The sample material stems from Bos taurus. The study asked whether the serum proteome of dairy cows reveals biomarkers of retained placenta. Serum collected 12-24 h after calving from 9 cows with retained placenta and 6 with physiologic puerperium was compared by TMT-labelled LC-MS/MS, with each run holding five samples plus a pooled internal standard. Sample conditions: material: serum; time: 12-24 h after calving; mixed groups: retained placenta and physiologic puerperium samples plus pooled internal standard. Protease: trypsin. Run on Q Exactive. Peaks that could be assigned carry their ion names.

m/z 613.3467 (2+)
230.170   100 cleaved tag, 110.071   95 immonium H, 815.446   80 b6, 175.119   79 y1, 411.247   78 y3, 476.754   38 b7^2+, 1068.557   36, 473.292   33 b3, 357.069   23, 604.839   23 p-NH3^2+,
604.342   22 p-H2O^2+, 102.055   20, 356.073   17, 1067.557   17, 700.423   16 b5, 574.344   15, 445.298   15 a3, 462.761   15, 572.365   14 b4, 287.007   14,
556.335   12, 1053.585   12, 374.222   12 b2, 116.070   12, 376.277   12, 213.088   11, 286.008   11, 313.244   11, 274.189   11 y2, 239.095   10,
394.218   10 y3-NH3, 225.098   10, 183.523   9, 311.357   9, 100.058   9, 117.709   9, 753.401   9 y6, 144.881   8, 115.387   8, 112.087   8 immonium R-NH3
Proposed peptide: (tmt)-GSVVQDHVR
Confidence: 0.99
Formula: C49[13C]4H89N16[15N]O16
Error: +0.9 ppm
Matched intensity: 68%
Bond coverage: 7 of 8
Species: Bos taurus
Observed mass: 1224.679 Da